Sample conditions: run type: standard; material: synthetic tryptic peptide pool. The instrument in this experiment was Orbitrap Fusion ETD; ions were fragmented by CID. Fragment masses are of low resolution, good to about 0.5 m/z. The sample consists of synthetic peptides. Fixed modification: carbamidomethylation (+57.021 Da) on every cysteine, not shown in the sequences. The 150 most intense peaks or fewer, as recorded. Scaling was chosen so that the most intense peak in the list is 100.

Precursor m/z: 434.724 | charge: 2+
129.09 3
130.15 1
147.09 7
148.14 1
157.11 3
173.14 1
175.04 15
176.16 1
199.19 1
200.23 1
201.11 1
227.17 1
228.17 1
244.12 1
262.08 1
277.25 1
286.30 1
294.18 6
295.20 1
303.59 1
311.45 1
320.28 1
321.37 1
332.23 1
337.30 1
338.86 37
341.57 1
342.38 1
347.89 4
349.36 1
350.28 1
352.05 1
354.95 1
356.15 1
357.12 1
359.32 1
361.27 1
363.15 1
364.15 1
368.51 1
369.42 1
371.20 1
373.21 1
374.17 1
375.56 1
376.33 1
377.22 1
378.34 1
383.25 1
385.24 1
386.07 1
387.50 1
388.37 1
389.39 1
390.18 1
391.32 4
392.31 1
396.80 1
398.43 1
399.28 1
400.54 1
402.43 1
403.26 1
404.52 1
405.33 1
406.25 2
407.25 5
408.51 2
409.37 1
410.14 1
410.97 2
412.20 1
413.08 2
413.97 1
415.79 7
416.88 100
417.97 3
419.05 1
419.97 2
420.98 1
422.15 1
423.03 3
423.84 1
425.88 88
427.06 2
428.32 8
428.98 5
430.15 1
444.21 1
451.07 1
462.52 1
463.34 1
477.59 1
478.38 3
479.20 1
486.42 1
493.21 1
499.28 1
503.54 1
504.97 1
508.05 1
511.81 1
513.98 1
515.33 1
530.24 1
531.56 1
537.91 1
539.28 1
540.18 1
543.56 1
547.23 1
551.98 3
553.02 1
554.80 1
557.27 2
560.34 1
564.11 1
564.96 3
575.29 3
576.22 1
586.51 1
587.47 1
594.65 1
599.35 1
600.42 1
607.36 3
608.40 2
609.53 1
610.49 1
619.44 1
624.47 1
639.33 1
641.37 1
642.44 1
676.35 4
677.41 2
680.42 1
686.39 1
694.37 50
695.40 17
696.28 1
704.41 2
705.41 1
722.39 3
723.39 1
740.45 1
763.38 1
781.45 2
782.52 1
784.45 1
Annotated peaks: {"294.18": "y2", "407.25": "y3", "478.38": "y4", "607.36": "y5", "694.37": "y6", "347.89": "y6++", "781.45": "y7", "175.04": "b2", "575.29": "b6", "722.39": "b7", "129.09": "y1-H2O", "676.35": "y6-H2O", "338.86": "y6-H2O++", "157.11": "b2-H2O", "425.88": "parent-H2O++", "479.20": "y4 isotope", "576.22": "b6 isotope", "695.40": "y6 isotope", "723.39": "b7 isotope", "782.52": "y7 isotope"}
What it could be:
  SSSEALFK, probability 99%
Mods: none; Theoretical neutral mass: 867.4338 Da; Share of listed intensity explained: 50%; Precursor neutral mass: 867.433 Da; Order taken from the database: none